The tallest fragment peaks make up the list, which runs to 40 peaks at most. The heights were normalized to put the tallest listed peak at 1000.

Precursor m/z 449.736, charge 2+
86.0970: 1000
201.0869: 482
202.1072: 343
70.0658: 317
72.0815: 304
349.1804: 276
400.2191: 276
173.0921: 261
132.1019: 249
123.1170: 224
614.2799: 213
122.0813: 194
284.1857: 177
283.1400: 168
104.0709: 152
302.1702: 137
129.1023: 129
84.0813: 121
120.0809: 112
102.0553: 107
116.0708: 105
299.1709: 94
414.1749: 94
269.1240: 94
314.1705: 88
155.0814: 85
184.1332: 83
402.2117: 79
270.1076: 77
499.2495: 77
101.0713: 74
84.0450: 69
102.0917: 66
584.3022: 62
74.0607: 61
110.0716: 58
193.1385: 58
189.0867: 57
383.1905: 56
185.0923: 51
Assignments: y1 132.1019; y4 400.2191; b2 201.0869; b3 314.1705; b5 499.2495; y4-NH3 383.1905; a2 173.0921; int. PG 155.0814; int. PGN 269.1240; int. GQP 283.1400; int. LGQ 299.1709; imm P 70.0658; imm E-H2O 84.0450; imm L/I 86.0970; imm Q 101.0713; imm E 102.0553
Plausible peptides:
  AELGQPGNL | 0.99
Monoisotopic mass: 897.4556 Da
Explained intensity: 52%
Bond coverage: 4 of 8
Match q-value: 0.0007
From protein: Cytochrome c oxidase subunit 1 (MT-CO1, P00395)
Location: 39-47
Observed mass: 897.457 Da
Stretches of unproven order: A1-E2, G4-Q5, P6-N8

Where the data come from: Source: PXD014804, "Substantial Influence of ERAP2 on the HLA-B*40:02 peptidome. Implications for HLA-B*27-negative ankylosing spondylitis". Species of origin: Homo sapiens. Sample details: strain: HMy2.C1R transfected with HLA-B*40:02; material: B lymphoblastoid cells; extract: HLA class I-bound peptides (W6/32 immunoaffinity, acid elution). The peptides were analyzed without enzymatic digestion. Instrument and fragmentation method: Q Exactive, HCD.